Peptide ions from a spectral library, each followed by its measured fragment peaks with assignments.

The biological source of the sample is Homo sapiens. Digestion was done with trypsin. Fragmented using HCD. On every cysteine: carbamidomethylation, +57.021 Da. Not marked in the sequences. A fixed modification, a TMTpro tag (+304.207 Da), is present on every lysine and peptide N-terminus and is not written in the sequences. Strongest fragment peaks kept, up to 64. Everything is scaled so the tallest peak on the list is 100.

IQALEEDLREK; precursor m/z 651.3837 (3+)
110.071 25
117.581 12
120.081 44
156.333 13
206.700 11
213.485 13
227.748 28
227.760 15
230.171 17
305.217 37 intact tag
382.088 13
382.571 13
418.300 21 b1+
425.279 100 y4++
451.322 72 y1+
519.120 14
573.353 20
617.394 25 b3+
641.395 14
643.292 13
680.397 19
692.419 26
694.429 17
730.478 16 b4+
767.923 27 y10++
849.545 20 y4+
896.003 21
896.505 35
898.005 39
969.628 13
1103.586 26 b7+
1608.771 16
1619.849 17
1631.860 17
1637.875 37
1639.887 26
1641.897 16
1642.882 19
1643.880 26
1854.879 15
1927.720 15
How sure: 0.95